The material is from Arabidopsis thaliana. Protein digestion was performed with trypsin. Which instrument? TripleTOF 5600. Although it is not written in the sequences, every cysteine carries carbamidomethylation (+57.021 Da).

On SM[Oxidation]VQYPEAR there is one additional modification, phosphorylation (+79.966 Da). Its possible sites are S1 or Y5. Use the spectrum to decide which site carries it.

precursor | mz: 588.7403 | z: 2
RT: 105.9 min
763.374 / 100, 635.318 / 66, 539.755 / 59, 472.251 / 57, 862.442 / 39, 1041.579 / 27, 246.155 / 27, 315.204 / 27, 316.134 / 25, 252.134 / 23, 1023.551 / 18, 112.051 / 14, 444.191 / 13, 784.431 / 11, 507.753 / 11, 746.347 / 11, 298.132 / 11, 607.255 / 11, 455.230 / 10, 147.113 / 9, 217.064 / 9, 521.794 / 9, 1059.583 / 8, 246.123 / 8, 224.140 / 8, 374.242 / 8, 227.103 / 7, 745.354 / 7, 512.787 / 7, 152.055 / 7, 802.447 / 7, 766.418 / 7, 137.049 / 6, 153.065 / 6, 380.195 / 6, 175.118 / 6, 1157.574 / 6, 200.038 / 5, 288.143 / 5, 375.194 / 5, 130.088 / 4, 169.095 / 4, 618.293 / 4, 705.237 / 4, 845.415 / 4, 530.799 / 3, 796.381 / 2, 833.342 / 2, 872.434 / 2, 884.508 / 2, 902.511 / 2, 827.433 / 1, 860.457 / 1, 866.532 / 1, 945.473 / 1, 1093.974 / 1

Answer: S1 (S[Phospho]M[Oxidation]VQYPEAR). Looking at y5 at 635.318, y6 at 763.374 and y7 at 862.442, the match is with S1, not with Y5.

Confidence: 0.99
Fragment ions: 175.118 = y1, 246.155 = y2, 375.194 = y3, 472.251 = y4, 635.318 = y5, 763.374 = y6, 862.442 = y7, 705.237 = b5, 455.230 = y4-NH3, 618.293 = y5-NH3, 745.354 = y6-H2O, 746.347 = y6-NH3, 845.415 = y7-NH3, 945.473 = y8-CH4SO, 217.064 = b2-H3PO4, 316.134 = b3-H3PO4, 444.191 = b4-H3PO4, 607.255 = b5-H3PO4, 833.342 = b7-H3PO4, 539.755 = parent-H3PO4 2+, 227.103 = int(PE)